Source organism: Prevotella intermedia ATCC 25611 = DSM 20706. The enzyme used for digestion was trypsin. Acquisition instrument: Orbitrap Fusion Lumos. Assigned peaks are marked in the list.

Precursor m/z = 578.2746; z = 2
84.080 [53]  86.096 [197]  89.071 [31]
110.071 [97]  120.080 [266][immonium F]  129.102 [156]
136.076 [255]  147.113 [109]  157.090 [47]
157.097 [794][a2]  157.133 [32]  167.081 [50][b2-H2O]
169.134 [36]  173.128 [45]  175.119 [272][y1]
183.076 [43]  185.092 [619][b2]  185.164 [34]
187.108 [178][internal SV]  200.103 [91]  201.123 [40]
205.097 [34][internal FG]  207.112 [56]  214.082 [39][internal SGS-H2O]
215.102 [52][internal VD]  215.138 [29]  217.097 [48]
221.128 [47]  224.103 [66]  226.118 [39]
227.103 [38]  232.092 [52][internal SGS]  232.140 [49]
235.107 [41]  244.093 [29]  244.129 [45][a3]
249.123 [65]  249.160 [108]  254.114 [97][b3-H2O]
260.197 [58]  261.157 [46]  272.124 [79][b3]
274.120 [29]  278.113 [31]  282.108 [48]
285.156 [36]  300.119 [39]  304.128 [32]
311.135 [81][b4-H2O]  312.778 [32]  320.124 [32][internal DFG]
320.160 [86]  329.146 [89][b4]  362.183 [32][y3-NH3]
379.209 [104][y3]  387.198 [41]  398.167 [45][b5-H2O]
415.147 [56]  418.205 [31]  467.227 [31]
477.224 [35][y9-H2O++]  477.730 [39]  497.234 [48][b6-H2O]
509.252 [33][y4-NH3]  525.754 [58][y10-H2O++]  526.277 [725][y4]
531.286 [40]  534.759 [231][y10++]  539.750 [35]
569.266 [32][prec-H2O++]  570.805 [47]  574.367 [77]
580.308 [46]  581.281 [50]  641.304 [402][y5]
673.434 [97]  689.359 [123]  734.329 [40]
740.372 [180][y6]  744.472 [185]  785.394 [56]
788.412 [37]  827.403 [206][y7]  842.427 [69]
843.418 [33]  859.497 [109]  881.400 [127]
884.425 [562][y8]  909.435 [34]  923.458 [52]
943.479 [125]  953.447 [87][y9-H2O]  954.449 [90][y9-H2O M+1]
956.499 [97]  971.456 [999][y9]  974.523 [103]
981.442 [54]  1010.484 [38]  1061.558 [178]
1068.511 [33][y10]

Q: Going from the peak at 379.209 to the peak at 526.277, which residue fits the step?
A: With a residue mass of 147.068, phenylalanine (F) matches the gap of 147.068.

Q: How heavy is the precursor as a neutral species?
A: 1154.535 Da, calculated as (m/z − 1.00728) × 2.

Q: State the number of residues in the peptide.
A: The peptide is 11 residues long.

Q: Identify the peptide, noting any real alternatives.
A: SPSGSVDFGFR (0.99)

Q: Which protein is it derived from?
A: TonB-dependent receptor (CUB97_04060, A0A2M8M8G2), residues 767 to 777; number of other genes with the same peptide: 12.

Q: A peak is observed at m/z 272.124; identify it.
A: That peak, m/z 272.124, is b3: the first 3 residues (SPS), charge 1+.

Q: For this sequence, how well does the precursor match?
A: The m/z calculates to 578.2751, so the error is -0.9 ppm.

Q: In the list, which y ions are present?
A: y1, y3, y4, y5, y6, y7, y8, y9 and y10.